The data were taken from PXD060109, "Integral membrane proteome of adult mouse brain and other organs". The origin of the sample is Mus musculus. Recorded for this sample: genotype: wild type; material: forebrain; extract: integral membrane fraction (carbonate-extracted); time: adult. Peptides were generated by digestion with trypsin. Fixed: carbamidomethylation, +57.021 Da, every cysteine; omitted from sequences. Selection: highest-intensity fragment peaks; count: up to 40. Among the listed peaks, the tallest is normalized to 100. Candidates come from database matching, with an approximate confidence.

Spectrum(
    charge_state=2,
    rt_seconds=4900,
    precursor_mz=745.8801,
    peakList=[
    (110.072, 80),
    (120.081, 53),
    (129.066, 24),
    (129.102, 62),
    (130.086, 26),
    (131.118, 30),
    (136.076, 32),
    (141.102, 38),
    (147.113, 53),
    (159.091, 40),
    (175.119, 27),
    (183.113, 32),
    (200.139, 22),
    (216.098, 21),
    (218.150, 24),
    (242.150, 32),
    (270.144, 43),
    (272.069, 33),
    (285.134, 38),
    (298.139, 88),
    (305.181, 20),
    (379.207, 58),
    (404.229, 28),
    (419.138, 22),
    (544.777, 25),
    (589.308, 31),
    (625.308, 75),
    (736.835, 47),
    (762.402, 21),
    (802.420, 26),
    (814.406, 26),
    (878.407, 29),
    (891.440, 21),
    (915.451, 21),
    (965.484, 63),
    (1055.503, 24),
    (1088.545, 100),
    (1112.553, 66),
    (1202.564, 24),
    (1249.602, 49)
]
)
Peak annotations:
- 147.11: y1
- 218.15: y2
- 404.23: y3
- 589.31: y5
- 802.42: y7
- 965.48: y8
- 1112.55: y9
- 1249.60: y10
- 625.31: y10++
- 242.15: b2
- 379.21: b3
- 129.10: y1-H2O
- 130.09: y1-NH3
- 200.14: y2-H2O
- 285.13: internal-HF
- 110.07: immonium H
- 120.08: immonium F
- 136.08: immonium Y
- 159.09: immonium W
Best match: IQHFYNVGQWAK
Est. probability: 99%
Modifications: none
Chemical formula: C71H99N19O17
Calculated monoisotopic mass: 1489.7466 Da
Intensity explained: 55%
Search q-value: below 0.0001
Source protein: DOMON domain-containing protein FRRS1L (Frrs1l, B1AXV0)
Location: 172-183
Residues whose order the peaks leave open: I1-Q2, N6-V7, G8-Q9